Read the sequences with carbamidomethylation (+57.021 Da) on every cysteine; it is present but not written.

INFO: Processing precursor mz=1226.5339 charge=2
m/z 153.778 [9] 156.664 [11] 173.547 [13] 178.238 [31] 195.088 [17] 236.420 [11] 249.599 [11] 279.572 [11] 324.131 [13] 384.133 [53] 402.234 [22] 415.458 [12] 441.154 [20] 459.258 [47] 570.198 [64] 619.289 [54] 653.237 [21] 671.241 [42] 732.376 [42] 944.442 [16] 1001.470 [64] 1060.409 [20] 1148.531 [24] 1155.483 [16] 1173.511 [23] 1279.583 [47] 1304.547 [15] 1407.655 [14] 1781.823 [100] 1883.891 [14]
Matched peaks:
mz,ion
402.234,y4+
459.258,y5+
619.289,y6+
732.376,y7+
944.442,y9+
1001.470,y10+
1148.531,y11+
1279.583,y12+
1781.823,y16+
384.133,b3+
441.154,b4+
570.198,b5+
671.241,b6+
1060.409,b9+
1304.547,b11+
653.237,b6-H2O+
1155.483,b10-H2O+
195.088,int HG
324.131,int HGE
Best match: DMHGETPYEIMFGPDICGPGTK
Reliability: 0.99
Monoisotopic mass: 2451.0545 Da
Mass error: -0.5 ppm
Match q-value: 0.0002
Precursor neutral mass: 2451.053 Da
Order not fixed by the main ion series: D1-H3, P7-E9, P14-D15, P19-K22

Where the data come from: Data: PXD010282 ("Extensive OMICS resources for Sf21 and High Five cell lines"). The study covers Spodoptera frugiperda and Trichoplusia ni. Conditions of this sample: strain: High Five; material: cells; extract: tryptic peptides, high pH reversed-phase prefractionated; method: MaxQuant Andromeda peak list, HCD FTMS. Digestion was done with trypsin. Fragment peaks have been charge-reduced to 1+ wherever their charge could be determined.